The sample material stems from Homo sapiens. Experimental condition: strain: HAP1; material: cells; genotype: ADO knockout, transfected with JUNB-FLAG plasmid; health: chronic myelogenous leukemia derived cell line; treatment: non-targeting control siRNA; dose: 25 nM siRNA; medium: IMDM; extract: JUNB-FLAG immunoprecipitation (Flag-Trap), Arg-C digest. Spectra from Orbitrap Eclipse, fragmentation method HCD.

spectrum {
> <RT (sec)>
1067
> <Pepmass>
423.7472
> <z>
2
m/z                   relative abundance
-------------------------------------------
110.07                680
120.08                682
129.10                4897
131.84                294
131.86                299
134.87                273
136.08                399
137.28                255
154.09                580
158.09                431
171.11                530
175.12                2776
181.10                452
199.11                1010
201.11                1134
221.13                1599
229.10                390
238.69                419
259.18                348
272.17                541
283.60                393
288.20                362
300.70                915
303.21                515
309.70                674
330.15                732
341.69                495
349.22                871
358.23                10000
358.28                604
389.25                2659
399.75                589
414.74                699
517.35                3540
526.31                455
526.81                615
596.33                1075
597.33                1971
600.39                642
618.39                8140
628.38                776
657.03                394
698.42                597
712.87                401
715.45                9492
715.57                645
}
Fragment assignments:
y1 +R 175.12
y2 +L 288.20
y3 +T 389.25
y4 +K 517.35
y4²⁺ 259.18
y5 +T 618.39
y5²⁺ 309.70
y6 +P 715.45
y6²⁺ 358.23
b2 +MP 229.10
b3 +T 330.15
y1-NH3 158.09
y5-H2O 600.39
y5-H2O²⁺ 300.70
y6-NH3 698.42
y6-H2O²⁺ 349.22
a2 201.11
precursor-H2O²⁺ 414.74
int(PT-CO) 171.11
int(PT-H2O) 181.10
int(PT) 199.11
Peptide call: MPTKTLR
P(correct): 99%
Calculated monoisotopic mass: 845.4793 Da
Precursor error: +0.6 ppm
Share of listed intensity explained: 70%
Bonds covered: 6 of 6
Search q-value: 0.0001
Species: Homo sapiens
Order not fixed by the main ion series: none